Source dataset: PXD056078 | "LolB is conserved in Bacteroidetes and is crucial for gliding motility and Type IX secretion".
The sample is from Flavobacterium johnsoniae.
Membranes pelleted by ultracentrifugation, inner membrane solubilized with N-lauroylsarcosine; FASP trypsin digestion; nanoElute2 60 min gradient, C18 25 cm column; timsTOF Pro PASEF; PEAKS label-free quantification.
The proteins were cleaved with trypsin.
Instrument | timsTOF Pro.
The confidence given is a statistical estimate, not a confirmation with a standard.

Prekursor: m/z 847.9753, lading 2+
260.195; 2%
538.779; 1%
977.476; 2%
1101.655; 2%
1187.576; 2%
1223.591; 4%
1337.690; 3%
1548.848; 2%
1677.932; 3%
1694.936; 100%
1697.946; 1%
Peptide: KTSYNATQTVEIVLK, probable
PTMs: none | Chemical formula: C75H127N19O25 | Error: +6.5 ppm | Backbone bonds with an ion: 4 of 14 | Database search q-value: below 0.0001 | Protein match: DUF541 domain-containing protein (SAMN05444388_11433, A0A1M6XYU0) | Position in protein: 100-114 | Taxon: Flavobacterium johnsoniae
Fragment assignments:
y2 260.195
b10-H2O++ 538.779
b9-H2O 977.476
y10 1101.655
b11 1223.591
b14 1548.848
prec 1694.936